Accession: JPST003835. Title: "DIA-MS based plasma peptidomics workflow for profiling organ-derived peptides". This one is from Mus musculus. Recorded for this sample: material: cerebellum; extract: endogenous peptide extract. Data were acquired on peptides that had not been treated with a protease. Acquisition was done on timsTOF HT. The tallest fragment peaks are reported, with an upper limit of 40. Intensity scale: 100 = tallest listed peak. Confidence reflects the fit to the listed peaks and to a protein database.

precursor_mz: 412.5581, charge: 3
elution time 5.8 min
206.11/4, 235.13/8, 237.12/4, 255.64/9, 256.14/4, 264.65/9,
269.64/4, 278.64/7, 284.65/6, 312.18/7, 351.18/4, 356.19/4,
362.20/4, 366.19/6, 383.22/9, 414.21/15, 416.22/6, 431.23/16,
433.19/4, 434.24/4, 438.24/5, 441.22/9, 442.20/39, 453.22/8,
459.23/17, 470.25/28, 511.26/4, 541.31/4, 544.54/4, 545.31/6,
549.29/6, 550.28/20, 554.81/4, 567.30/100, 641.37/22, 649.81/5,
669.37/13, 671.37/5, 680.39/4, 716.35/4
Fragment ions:
* 312.18 = y2 +RH
* 567.30 = y5 +SAP
* 680.39 = y6 +L
* 235.13 = b4++
* 278.64 = b5++ +S
* 669.37 = b6 +L
* 549.29 = y5-H2O
* 269.64 = b5-H2O++
* 641.37 = a6
Sequences that fit:
1. SPQRSLSAPRH (0.90)
Mods: none; Calculated mass: 1234.6531 Da; Bond coverage: 4 of 10; Observed mass: 1234.652 Da